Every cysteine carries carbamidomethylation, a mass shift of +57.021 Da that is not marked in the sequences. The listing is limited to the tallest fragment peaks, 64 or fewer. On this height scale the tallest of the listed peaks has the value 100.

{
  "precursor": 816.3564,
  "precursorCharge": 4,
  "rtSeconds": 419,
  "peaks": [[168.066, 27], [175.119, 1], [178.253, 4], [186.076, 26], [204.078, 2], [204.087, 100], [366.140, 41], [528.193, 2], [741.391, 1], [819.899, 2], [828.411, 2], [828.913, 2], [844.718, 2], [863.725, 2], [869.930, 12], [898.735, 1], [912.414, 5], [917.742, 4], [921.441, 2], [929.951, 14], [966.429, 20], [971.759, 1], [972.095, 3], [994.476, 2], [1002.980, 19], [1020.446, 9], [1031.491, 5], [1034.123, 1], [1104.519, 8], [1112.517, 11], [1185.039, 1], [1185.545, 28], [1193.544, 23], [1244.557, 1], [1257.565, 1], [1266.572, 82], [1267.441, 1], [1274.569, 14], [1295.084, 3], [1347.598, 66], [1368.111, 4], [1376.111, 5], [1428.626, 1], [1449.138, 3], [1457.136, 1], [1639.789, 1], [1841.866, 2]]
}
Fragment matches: -
Assignment: no reliable match
Measured neutral mass: 3261.396 Da

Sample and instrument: Sample source (organism): Homo sapiens. Sample conditions: material: blood plasma IgG; clinical group: healthy control. Digestion: trypsin. Acquisition: HCD on Orbitrap Fusion Lumos.